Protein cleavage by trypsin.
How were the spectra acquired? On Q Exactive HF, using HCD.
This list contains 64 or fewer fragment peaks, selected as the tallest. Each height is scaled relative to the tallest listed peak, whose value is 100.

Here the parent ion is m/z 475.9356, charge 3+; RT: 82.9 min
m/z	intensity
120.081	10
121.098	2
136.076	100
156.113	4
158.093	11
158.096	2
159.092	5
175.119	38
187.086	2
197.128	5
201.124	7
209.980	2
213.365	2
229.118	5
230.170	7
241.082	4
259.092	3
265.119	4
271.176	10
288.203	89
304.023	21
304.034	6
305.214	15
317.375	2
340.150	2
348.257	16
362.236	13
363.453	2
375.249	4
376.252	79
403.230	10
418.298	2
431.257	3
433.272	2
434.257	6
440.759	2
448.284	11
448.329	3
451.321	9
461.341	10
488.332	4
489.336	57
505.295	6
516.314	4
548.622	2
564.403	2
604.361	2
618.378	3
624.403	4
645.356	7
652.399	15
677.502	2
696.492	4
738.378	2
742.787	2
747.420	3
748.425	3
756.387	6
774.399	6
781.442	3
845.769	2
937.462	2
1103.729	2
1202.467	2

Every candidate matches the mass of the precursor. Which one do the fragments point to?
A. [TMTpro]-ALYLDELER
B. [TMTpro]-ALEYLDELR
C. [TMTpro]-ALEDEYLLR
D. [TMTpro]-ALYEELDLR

D
Tally of matched b and y ions: 6 for A, 8 for B, 6 for C and 11 for D.

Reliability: 0.99
Fragment assignments: 136.076: imm(Y), 158.093: y1-NH3, 175.119: y1, 201.124: LD-CO internal, 229.118: LD internal, 241.082: EE-H2O internal, 259.092: EE internal, 271.176: y2-NH3, 288.203: y2, 305.214: intact tag, 348.257: a1, 376.252: b1, 403.230: y3, 461.341: a2, 489.336: b2, 516.314: y4, 624.403: a3, 645.356: y5, 652.399: b3, 756.387: y6-H2O, 774.399: y6, 781.442: b4, 937.462: y7